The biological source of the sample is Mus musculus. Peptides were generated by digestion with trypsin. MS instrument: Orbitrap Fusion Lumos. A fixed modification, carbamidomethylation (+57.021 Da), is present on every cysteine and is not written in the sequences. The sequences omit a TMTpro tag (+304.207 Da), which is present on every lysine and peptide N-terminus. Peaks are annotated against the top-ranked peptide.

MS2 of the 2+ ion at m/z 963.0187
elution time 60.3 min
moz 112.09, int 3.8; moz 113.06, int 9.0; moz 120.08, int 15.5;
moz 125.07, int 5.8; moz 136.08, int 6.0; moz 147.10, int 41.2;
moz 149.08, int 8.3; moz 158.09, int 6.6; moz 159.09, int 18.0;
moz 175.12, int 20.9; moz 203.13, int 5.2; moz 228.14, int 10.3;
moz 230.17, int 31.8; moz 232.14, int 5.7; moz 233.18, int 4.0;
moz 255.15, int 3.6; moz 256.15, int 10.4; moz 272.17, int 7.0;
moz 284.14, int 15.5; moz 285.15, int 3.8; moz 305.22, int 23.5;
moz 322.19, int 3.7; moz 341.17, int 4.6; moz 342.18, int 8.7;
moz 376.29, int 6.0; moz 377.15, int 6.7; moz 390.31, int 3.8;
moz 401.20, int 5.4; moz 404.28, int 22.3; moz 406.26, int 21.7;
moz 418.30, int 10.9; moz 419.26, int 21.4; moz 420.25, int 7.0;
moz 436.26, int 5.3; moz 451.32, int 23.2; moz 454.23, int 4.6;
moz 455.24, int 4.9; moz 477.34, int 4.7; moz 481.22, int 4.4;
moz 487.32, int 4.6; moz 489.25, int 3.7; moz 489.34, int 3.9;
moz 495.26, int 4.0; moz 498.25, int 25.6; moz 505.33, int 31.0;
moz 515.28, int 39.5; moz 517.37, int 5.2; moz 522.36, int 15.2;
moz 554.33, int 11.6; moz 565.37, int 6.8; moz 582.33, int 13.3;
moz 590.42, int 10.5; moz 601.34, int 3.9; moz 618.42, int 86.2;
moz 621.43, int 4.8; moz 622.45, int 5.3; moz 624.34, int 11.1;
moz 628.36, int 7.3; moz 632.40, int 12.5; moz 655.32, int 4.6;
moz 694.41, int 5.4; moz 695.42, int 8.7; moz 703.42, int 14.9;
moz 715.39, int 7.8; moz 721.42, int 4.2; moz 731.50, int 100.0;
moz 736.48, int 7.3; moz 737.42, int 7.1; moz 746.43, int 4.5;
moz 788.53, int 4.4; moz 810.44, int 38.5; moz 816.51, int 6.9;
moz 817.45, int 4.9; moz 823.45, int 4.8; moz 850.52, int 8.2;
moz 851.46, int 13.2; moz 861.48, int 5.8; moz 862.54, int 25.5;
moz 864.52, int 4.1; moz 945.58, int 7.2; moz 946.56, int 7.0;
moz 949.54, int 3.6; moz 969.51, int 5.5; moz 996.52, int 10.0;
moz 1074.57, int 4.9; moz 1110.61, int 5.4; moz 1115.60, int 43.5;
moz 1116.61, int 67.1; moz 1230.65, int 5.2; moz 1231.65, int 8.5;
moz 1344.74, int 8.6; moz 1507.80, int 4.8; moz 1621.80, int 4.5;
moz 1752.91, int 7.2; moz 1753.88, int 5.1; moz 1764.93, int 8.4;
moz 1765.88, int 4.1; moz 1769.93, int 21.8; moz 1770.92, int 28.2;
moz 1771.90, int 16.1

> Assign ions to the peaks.
1115.60 is y9; 515.28 is y4; 810.44 is b4; 498.25 is y4-17; 305.22 is tag ion; 419.26 is b1; 175.12 is y1; 159.09 is immonium W; 582.33 is b2; 554.33 is a2; 996.52 is b5; 715.39 is y6; 628.36 is y5; 158.09 is y1-17; 136.08 is immonium Y; 232.14 is y2; 401.20 is y3-17; 112.09 is immonium R-17

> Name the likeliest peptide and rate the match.
NYLDWLTSIPWGR
Conf.: secure

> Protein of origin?
Lon protease homolog, mitochondrial (Lonp1, Q8CGK3), residues 449 to 461.

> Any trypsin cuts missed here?
No.

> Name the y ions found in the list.
y1, y2, y4, y5, y6 and y9.